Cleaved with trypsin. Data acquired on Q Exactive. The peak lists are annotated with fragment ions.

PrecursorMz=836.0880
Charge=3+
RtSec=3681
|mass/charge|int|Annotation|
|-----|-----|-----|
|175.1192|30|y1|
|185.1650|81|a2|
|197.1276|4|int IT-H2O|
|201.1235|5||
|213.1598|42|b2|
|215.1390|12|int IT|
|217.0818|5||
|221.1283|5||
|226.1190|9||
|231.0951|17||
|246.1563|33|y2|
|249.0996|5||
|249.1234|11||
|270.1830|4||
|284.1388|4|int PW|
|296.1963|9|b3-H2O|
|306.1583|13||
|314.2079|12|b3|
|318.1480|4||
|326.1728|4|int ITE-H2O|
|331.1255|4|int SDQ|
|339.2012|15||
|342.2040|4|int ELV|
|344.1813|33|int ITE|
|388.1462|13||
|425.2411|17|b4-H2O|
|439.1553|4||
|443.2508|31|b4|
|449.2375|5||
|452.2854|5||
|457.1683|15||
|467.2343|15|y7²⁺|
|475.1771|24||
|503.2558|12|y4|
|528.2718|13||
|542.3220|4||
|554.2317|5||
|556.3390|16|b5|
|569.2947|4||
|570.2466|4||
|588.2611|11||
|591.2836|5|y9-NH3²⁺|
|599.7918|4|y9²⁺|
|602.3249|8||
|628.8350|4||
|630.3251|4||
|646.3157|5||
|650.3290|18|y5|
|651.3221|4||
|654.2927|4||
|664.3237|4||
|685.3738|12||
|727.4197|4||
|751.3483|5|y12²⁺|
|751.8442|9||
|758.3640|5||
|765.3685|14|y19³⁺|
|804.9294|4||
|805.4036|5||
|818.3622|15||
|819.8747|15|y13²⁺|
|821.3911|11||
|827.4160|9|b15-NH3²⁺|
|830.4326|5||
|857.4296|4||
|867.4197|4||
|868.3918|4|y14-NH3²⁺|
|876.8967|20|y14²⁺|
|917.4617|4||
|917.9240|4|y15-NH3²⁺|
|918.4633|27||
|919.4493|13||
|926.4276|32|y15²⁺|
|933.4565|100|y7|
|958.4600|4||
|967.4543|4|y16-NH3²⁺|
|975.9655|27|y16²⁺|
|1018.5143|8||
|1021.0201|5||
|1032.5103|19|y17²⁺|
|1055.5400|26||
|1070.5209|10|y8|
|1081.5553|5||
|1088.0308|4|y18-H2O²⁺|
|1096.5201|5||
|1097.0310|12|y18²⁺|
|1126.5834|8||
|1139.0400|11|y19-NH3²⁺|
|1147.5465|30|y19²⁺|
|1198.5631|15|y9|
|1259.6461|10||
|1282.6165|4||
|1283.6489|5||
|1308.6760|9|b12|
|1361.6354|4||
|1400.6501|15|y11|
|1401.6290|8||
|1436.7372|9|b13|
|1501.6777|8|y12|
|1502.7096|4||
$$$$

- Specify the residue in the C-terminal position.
  Arginine, written R.

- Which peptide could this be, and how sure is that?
  VITELVVNHTSDQHPWFQEAR
Chance of being right: 0.99